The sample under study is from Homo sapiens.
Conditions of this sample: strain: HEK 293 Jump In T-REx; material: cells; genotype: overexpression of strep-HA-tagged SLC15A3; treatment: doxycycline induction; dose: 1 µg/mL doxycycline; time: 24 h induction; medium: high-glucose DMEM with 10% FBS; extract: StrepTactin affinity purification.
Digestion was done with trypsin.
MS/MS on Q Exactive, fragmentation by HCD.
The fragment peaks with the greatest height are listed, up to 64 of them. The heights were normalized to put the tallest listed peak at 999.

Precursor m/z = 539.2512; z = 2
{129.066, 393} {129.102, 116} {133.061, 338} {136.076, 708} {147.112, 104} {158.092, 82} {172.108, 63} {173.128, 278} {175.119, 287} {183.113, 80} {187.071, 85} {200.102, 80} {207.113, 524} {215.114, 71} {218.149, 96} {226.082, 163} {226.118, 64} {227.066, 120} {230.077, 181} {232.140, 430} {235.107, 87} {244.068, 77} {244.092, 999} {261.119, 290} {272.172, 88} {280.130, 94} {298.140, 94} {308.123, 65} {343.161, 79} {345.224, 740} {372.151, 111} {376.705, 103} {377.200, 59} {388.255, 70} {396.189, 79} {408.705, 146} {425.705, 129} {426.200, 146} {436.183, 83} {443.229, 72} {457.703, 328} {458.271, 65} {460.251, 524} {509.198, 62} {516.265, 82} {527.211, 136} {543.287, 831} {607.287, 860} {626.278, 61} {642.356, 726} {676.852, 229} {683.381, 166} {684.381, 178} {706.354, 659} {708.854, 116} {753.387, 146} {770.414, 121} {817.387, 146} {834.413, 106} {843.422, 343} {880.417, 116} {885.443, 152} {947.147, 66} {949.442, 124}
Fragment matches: 129.07 (b(2)), 158.09 (y(1)-NH3), 175.12 (y(1)), 187.07 (internal AD), 215.11 (y(2)-NH3), 226.08 (b(3)-H2O), 232.14 (y(2)), 244.09 (b(3)), 343.16 (internal DQV), 345.22 (y(3)), 372.15 (b(4)), 408.71 (y(7)-H2O^2+), 443.23 (y(4)-NH3), 460.25 (y(4)), 543.29 (y(5)-CH4SO), 607.29 (y(5)), 642.36 (y(6)-CH4SO), 706.35 (y(6)), 770.41 (y(7)-CH4SO), 817.39 (y(7)-NH3), 834.41 (y(7)), 885.44 (y(8)-CH4SO), 949.44 (y(8))
Peptide call: GADQVM(ox)DLGR - 99%
Modifications: oxidation on M6
Formula: C42H72N14O17S
Precursor mass error: -3.9 ppm
Backbone bonds with an ion: 8 of 9
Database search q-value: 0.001
From protein: Solute carrier family 15 member 3 (SLC15A3, Q8IY34)
Taxon: Homo sapiens
Measured neutral mass: 1076.488 Da
Specificity: one end was not made by the enzyme
Residues the ladder does not order: G1-A2